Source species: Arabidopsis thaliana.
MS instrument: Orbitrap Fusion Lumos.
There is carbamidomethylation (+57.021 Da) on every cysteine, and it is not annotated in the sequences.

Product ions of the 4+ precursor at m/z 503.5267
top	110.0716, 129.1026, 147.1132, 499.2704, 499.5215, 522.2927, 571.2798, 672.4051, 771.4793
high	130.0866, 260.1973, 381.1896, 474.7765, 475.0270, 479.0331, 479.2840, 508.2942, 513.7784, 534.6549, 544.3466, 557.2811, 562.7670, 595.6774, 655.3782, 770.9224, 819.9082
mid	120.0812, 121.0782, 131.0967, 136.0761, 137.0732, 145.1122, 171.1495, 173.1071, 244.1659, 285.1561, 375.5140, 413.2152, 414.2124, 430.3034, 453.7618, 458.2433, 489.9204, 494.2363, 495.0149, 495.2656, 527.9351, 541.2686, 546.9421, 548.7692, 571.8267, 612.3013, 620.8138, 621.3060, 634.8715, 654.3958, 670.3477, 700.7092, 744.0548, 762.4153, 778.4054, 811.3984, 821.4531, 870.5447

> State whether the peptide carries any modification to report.
Yes, specifically phosphorylation on S3.

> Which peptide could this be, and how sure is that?
KNS[Phospho]LRVPEHVVQNGIIK (confidence 99%)

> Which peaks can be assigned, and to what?
ion	m/z
imm(H)	110.0716
y1-H2O+	129.1026
y1-NH3+	130.0866
y1+	147.1132
y2+	260.1973
internal-NGI	285.1561
b9+++	381.1896
internal-QNGI	413.2152
b10+++	414.2124
y4+	430.3034
b8-H3PO4++	453.7618
parent-H3PO4++++	479.0331
parent-H3PO4++++ 13C	479.2840
b12+++	489.9204
b8-NH3++	494.2363
parent-NH3++++	499.2704
parent-NH3++++ 13C	499.5215
b9-H3PO4++	522.2927
b13+++	527.9351
y14+++	534.6549
y5+	544.3466
b14+++	546.9421
b9-NH3++	562.7670
b9++	571.2798
b10-H3PO4++	571.8267
b10-NH3++	612.3013
b10++	620.8138
b10++ 13C	621.3060
y6-NH3+	655.3782
b11++	670.3477
y6+	672.4051
b14-H3PO4++	770.9224
y7+	771.4793
b6+	778.4054
b14-NH3++	811.3984
b14++	819.9082
y8+	870.5447

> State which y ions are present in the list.
y1, y2, y4, y5, y6, y7, y8 and y14.

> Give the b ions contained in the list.
b6, b9, b10, b11, b12, b13 and b14.

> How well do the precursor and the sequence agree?
By calculation the m/z is 503.5267, which means an error of +0.1 ppm.